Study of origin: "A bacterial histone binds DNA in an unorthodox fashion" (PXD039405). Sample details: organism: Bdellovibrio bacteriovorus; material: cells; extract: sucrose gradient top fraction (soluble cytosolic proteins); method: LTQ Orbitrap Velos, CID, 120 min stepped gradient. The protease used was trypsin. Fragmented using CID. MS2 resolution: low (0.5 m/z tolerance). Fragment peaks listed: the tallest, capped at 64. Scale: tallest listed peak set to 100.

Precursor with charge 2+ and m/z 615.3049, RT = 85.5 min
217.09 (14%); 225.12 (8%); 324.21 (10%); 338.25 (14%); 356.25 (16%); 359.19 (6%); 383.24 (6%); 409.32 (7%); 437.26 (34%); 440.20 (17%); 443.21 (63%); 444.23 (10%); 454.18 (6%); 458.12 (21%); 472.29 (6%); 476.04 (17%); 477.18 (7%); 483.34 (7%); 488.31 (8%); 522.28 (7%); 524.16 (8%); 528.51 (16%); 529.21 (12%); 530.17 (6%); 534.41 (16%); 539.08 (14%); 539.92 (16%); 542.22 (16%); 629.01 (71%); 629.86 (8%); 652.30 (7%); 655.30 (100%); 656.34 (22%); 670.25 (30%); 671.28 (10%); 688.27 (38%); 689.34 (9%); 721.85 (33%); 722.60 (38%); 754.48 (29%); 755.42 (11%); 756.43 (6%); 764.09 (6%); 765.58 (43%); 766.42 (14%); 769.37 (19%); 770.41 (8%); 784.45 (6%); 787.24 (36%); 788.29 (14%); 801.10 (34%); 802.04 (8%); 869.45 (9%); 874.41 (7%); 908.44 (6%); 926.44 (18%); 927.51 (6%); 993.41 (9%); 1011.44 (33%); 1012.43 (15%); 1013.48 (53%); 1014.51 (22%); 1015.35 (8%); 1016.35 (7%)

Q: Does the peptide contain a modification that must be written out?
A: Negative.

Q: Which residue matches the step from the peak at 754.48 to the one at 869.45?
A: The interval measures 114.97 and matches aspartate (D), residue mass 115.03.

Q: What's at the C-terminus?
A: Residue: serine (S).

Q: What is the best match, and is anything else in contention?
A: TDSGDVLVSHIS, probability 0.99

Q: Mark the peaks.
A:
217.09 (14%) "b2"; 225.12 (8%) "?"; 324.21 (10%) "?"; 338.25 (14%) "?"; 356.25 (16%) "y3"; 359.19 (6%) "?"; 383.24 (6%) "?"; 409.32 (7%) "?"; 437.26 (34%) "?"; 440.20 (17%) "?"; 443.21 (63%) "y4"; 444.23 (10%) "y4 isotope"; 454.18 (6%) "?"; 458.12 (21%) "b5-H2O"; 472.29 (6%) "?"; 476.04 (17%) "b5"; 477.18 (7%) "b5 isotope"; 483.34 (7%) "?"; 488.31 (8%) "?"; 522.28 (7%) "?"; 524.16 (8%) "y5-H2O"; 528.51 (16%) "?"; 529.21 (12%) "?"; 530.17 (6%) "?"; 534.41 (16%) "?"; 539.08 (14%) "?"; 539.92 (16%) "?"; 542.22 (16%) "y5"; 629.01 (71%) "?"; 629.86 (8%) "?"; 652.30 (7%) "?"; 655.30 (100%) "y6"; 656.34 (22%) "y6 isotope"; 670.25 (30%) "b7-H2O"; 671.28 (10%) "b7-H2O isotope"; 688.27 (38%) "b7"; 689.34 (9%) "b7 isotope"; 721.85 (33%) "?"; 722.60 (38%) "?"; 754.48 (29%) "y7"; 755.42 (11%) "y7 isotope"; 756.43 (6%) "?"; 764.09 (6%) "?"; 765.58 (43%) "?"; 766.42 (14%) "?"; 769.37 (19%) "b8-H2O"; 770.41 (8%) "b8-H2O isotope"; 784.45 (6%) "?"; 787.24 (36%) "b8"; 788.29 (14%) "b8 isotope"; 801.10 (34%) "?"; 802.04 (8%) "?"; 869.45 (9%) "y8"; 874.41 (7%) "b9"; 908.44 (6%) "y9-H2O"; 926.44 (18%) "y9"; 927.51 (6%) "y9 isotope"; 993.41 (9%) "b10-H2O"; 1011.44 (33%) "b10"; 1012.43 (15%) "b10 isotope"; 1013.48 (53%) "y10"; 1014.51 (22%) "y10 isotope"; 1015.35 (8%) "?"; 1016.35 (7%) "?"

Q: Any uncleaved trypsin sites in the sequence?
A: The peptide contains none.

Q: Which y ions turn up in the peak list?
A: y3, y4, y5, y6, y7, y8, y9 and y10.

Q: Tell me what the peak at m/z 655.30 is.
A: m/z 655.30 is labelled y6, which refers to the last 6 residues (LVSHIS), charge 1+.

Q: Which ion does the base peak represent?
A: m/z: 655.30 | Ion: y6 | Description: the last 6 residues (LVSHIS), charge 1+